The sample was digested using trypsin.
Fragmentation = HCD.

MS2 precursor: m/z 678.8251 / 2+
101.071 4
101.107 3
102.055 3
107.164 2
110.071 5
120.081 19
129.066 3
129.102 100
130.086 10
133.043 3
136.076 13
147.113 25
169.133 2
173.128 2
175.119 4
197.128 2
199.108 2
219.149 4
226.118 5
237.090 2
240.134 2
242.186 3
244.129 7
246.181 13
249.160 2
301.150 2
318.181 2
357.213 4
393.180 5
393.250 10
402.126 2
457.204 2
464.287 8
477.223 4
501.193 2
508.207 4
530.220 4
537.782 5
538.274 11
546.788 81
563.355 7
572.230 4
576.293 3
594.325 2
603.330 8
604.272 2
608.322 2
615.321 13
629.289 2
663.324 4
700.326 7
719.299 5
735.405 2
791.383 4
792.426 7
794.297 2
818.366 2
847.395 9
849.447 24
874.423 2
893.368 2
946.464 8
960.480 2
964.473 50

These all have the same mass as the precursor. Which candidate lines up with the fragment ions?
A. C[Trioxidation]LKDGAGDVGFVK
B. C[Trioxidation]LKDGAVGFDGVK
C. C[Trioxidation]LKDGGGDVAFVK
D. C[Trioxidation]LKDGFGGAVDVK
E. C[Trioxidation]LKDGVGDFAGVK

(C)

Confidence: 90%
Ions assigned: 101.107 -> Imm-K, 120.081 -> Imm-F, 129.102 -> y1-H2O, 130.086 -> y1-NH3, 147.113 -> y1, 237.090 -> a2, 242.186 -> internal-LK, 244.129 -> internal-KD, 246.181 -> y2, 301.150 -> internal-KDG, 318.181 -> internal-VAF, 357.213 -> internal-LKD, 393.180 -> b3, 393.250 -> y3, 464.287 -> y4, 508.207 -> b4, 537.782 -> y11-H2O++, 538.274 -> y11-NH3++, 546.788 -> y11++, 563.355 -> y5, 594.325 -> y12-H2O++, 603.330 -> y12++, 735.405 -> y7, 792.426 -> y8, 794.297 -> b8, 849.447 -> y9, 893.368 -> b9, 946.464 -> y10-H2O, 964.473 -> y10